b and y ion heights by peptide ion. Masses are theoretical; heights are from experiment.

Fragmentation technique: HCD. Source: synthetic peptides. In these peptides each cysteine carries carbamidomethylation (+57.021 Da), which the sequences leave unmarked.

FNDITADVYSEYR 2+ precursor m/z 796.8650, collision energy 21
1. 1103.5004(999) [y9]
2. 377.1456(642) [b3]
3. 1002.4527(423) [y8]
4. 717.3203(342) [y5]
5. 931.4156(339) [y7]
6. 490.2296(290) [b4]
7. 262.1186(211) [b2]
8. 1331.6113(209) [y11]
9. 554.2569(171) [y4]
10. 816.3887(146) [y6]
11. 1216.5845(133) [y10]
12. 591.2773(118) [b5]
13. 876.4098(81) [b8]
14. 338.1823(79) [y2]
15. 662.3144(71) [b6]
16. 777.3414(57) [b7]
17. 467.2249(43) [y3]
18. 1039.4731(39) [b9]
19. 175.1190(34) [y1]
20. 723.3308(24) [y12++]
21. 608.7958(17) [y10++]
22. 1445.6543(15) [y12]
23. 666.3093(13) [y11++]
24. 1255.5477(10) [b11]
25. 1126.5051(6) [b10]
26. 552.2538(4) [y9++]

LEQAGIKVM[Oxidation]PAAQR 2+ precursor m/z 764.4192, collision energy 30
1. 542.2970(999) [b10++]
2. 542.3045(999) [y5]
3. 916.5033(931) [y8]
4. 788.4083(888) [y7]
5. 371.1925(749) [b3]
6. 689.3399(714) [y6]
7. 643.3559(659) [y12++]
8. 1086.6088(613) [y10]
9. 243.1339(612) [b2]
10. 175.1190(454) [y1]
11. 612.3351(448) [b6]
12. 839.4985(399) [b8]
13. 499.2511(388) [b5]
14. 1157.6460(345) [y11]
15. 986.5339(290) [b9]
16. 442.2296(281) [b4]
17. 579.3266(276) [y11++]
18. 543.8080(250) [y10++]
19. 707.8772(236) [y13++]
20. 1029.5874(215) [y9]
21. 613.3341(117) [b12++]
22. 303.1775(65) [y2]

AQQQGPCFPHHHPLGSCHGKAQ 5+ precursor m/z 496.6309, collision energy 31
1. 200.1030(999) [b2]
2. 527.7585(821) [y10++]
3. 147.0764(631) [y1]
4. 489.2337(579) [y13+++]
5. 844.3730(558) [y8]
6. 394.1794(508) [y7++]
7. 403.2299(479) [y4]
8. 218.1135(410) [y2]
9. 540.2889(400) [y5]
10. 656.3019(368) [y17+++]
11. 781.8733(225) [y14++]
12. 664.8174(223) [y12++]
13. 422.6902(219) [y8++]
14. 521.5847(205) [y14+++]
15. 479.2322(193) [y9++]
16. 700.3195(174) [y6]
17. 596.2880(171) [y11++]
18. 328.1616(170) [b3]
19. 346.2085(151) [y3]
20. 456.2201(138) [b4]
21. 508.2301(113) [b13+++]
22. 397.8611(102) [y11+++]

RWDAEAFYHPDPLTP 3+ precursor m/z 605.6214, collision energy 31
1. 116.0706(999) [y1]
2. 694.8046(996) [b11++]
3. 799.8730(328) [b13++]
4. 1176.5221(296) [b9]
5. 1039.4633(229) [b8]
6. 588.7647(219) [b9++]
7. 743.3309(209) [b12++]
8. 217.1183(201) [y2]
9. 876.3999(92) [b7]
10. 729.3315(74) [b6]
11. 458.2146(70) [b3]
12. 658.2944(67) [b5]
13. 1388.6018(46) [b11]
14. 850.3968(35) [b14++]
15. 637.2911(32) [b10++]

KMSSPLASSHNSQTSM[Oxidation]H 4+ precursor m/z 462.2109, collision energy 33
1. 156.0768(999) [y1]
2. 434.2068(727) [b4]
3. 601.7464(333) [y11++]
4. 531.2595(276) [b5]
5. 566.2278(193) [y10++]
6. 644.3436(148) [b6]
7. 479.1958(142) [y8++]
8. 491.1919(113) [y4]
9. 522.7118(83) [y9++]
10. 390.1442(81) [y3]
11. 303.1122(72) [y2]
12. 820.3254(70) [y7]
13. 266.1334(48) [b5++]
14. 706.2825(48) [y6]
15. 658.2884(36) [y12++]
16. 347.1747(30) [b3]
17. 614.2930(15) [b12++]
18. 246.0996(15) [y4++]
19. 619.2504(12) [y5]
20. 471.5456(12) [y13+++]
21. 957.3843(11) [y8]
22. 445.2260(7) [b9++]

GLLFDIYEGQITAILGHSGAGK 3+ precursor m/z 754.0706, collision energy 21
1. 989.0074(999) [y19++]
2. 801.4177(956) [y16++]
3. 915.4733(928) [y18++]
4. 284.1969(514) [b3]
5. 857.9598(350) [y17++]
6. 719.8860(248) [y15++]
7. 655.3647(207) [y14++]
8. 1045.5494(186) [y20++]
9. 171.1128(182) [b2]
10. 659.3763(180) [b6]
11. 431.2653(128) [b4]
12. 546.2922(119) [b5]
13. 613.3052(43) [y7]
14. 822.4396(39) [b7]
15. 726.3893(34) [y8]
16. 951.4822(31) [b8]
17. 1011.5582(24) [y11]
18. 626.8541(17) [y13++]
19. 839.4734(17) [y9]
20. 419.2249(13) [y5]
21. 910.5105(13) [y10]
22. 1124.6422(10) [y12]
23. 506.2827(9) [y11++]
24. 556.2838(9) [y6]
25. 332.1928(8) [y4]
26. 562.8248(8) [y12++]
27. 921.4935(6) [b17++]
28. 1309.7223(6) [y14]
29. 204.1343(5) [y2]
30. 455.7589(5) [y10++]

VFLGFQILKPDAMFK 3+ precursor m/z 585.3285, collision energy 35
1. 754.4207(999) [y13++]
2. 708.3385(796) [y6]
3. 247.1441(724) [b2]
4. 697.8787(696) [y12++]
5. 949.5176(574) [y8]
6. 836.4335(498) [y7]
7. 147.1128(479) [y1]
8. 294.1812(398) [y2]
9. 496.2588(332) [y4]
10. 1062.6016(306) [y9]
11. 827.9549(227) [y14++]
12. 595.8337(125) [y10++]
13. 669.3679(103) [y11++]
14. 425.2217(81) [y3]
15. 531.8044(58) [y9++]

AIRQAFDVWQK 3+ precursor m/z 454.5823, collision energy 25
1. 675.3461(999) [y5]
2. 540.3253(827) [b5]
3. 461.2507(683) [y3]
4. 589.3093(550) [y9++]
5. 560.3191(418) [y4]
6. 802.4206(377) [b7]
7. 401.7140(185) [b7++]
8. 822.4145(178) [y6]
9. 469.2881(163) [b4]
10. 645.8513(147) [y10++]
11. 275.1714(146) [y2]
12. 270.6663(134) [b5++]
13. 687.3937(131) [b6]
14. 280.6632(93) [y4++]
15. 185.1284(78) [b2]
16. 147.1128(77) [y1]
17. 901.4890(76) [b8]
18. 411.7109(69) [y6++]
19. 344.2005(59) [b6++]
20. 341.2296(58) [b3]
21. 235.1477(53) [b4++]
22. 544.2878(19) [b9++]
23. 231.1290(18) [y3++]
24. 338.1767(14) [y5++]
25. 893.4516(14) [y7]
26. 1087.5684(12) [b9]
27. 451.2481(11) [b8++]
28. 608.3171(9) [b10++]
29. 171.1184(4) [b3++]

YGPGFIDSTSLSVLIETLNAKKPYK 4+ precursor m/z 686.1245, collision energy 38
1. 407.2289(999) [y3]
2. 709.4243(720) [y12++]
3. 652.8823(688) [y11++]
4. 596.3402(525) [y10++]
5. 522.2347(435) [b5]
6. 535.3188(400) [y14+++]
7. 535.3239(400) [y4]
8. 1191.6732(393) [y10]
9. 802.4745(363) [y14++]
10. 848.4988(359) [y7]
11. 1062.6306(312) [y9]
12. 531.8190(308) [y9++]
13. 635.3188(301) [b6]
14. 147.1128(243) [y1]
15. 961.5829(209) [y8]
16. 310.1761(208) [y2]
17. 758.9585(204) [y13++]
18. 734.4559(186) [y6]
19. 663.4188(180) [y5]
20. 750.3457(141) [b7]
21. 1304.7573(138) [y11]
22. 221.0921(136) [b2]
23. 1417.8413(87) [y12]
24. 481.2951(83) [y8++]
25. 859.0165(82) [y15++]
26. 1025.4574(82) [b10]
27. 375.1663(81) [b4]
28. 424.7531(56) [y7++]
29. 837.3777(47) [b8]
30. 938.4254(40) [b9]
31. 1603.9418(29) [y14]
32. 268.1656(27) [y4++]